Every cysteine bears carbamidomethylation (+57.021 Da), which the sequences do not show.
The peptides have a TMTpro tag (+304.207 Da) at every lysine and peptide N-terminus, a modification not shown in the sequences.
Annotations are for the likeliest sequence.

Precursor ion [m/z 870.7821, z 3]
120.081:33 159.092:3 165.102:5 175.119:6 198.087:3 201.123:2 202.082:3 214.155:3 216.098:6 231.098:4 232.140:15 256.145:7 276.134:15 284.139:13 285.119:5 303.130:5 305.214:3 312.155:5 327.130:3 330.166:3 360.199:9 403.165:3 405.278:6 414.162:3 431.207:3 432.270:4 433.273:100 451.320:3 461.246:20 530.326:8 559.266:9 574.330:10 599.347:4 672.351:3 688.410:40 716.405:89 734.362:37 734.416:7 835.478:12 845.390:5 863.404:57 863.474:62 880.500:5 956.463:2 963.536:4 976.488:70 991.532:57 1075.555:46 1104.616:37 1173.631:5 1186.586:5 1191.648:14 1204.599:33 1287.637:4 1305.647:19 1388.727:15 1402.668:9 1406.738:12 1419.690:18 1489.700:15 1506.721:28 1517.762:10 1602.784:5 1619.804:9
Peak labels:
175.119  y1+ +R
232.140  y2+ +G
360.199  y3+ +Q
461.246  y4+ +T
574.330  y5+ +I
734.362  y6+ +C
863.404  y7+ +E
976.488  y8+ +I
1075.555  y9+ +V
1204.599  y10+ +E
1305.647  y11+ +T
1419.690  y12+ +N
1506.721  y13+ +S
1619.804  y14+ +L
433.273  b1+ +Q
530.326  b2+ +P
716.405  b3+ +W
863.474  b4+ +F
991.532  b5+ +Q
1104.616  b6+ +L
1191.648  b7+ +S
1406.738  b9+ +NT
845.390  y7-H2O+
1186.586  y10-H2O+
1287.637  y11-H2O+
1402.668  y12-NH3+
1489.700  y13-NH3+
1602.784  y14-NH3+
1173.631  b7-H2O+
1388.727  b9-H2O+
1517.762  b10-H2O+
405.278  a1+
688.410  a3+
835.478  a4+
963.536  a5+
198.087  int. NT-H2O
201.123  int. LS
202.082  int. SN
216.098  int. NT
231.098  int. TE
256.145  int. PW-CO
276.134  int. FQ
284.139  int. PW
285.119  int. SNT-H2O
303.130  int. SNT
312.155  int. TEV-H2O
330.166  int. TEV
403.165  int. IEC
431.207  int. PWF
559.266  int. PWFQ
672.351  int. PWFQL
120.081  immonium F
159.092  immonium W
305.214  cleaved tag
Top candidate: QPWFQLSNTEVIECITQGR
Conf.: secure
Formula: C109[13C]7H181N29[15N]2O35S
Matched intensity: 96%
Bond coverage: 18 of 18
Species: Rattus norvegicus

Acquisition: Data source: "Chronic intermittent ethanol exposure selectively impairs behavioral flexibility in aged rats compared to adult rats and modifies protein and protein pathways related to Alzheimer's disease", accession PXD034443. Sample organism: Rattus norvegicus. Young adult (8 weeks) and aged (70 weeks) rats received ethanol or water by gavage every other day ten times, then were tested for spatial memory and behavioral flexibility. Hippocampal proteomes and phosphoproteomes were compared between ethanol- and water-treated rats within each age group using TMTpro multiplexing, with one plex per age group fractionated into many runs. Experimental condition: material: hippocampus; time: aged (70 weeks old at start); tmt mix: ethanol gavage and water gavage rats; fraction: 9. The digestion used trypsin. The instrument used was Q Exactive HF.